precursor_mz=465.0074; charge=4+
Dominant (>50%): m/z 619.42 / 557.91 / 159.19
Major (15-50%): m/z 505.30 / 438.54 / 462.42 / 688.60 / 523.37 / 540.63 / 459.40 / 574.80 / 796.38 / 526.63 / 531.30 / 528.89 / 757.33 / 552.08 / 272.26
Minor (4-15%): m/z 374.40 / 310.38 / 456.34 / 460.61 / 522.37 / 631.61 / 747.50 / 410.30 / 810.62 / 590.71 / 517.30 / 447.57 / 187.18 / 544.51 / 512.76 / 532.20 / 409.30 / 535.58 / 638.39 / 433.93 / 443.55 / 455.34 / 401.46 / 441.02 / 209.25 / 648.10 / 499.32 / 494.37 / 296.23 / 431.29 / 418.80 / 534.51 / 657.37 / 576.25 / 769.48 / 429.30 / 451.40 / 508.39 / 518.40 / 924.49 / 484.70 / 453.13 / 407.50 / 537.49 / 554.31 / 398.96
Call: SVSAHNLSADKKPLHPR, 0.99
Precursor error: -0.6 ppm; Matched intensity: 50%; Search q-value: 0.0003; Order not fixed by the main ion series: S1-V2, S3-H5, A9-D10, P16-R17
Ion assignments: 619.42: y5 | 557.91: y15+++ | 159.19: a2 | 505.30: y13+++ or y4-NH3 | 438.54: y7++ | 688.60: y12++ | 574.80: y10++ | 796.38: b8 | 531.30: y9++ | 272.26: y2 | 374.40: y6++ | 310.38: y5++ | 522.37: y4 | 631.61: y11++ | 747.50: y6 | 187.18: b2 | 409.30: y3 | 398.96: b8++

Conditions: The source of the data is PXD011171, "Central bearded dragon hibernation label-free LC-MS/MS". The sample was taken from Pogona vitticeps. Peptides were produced with trypsin as the protease. For these measurements the instrument was Orbitrap Fusion Lumos. MS2 resolution: low (0.5 m/z tolerance).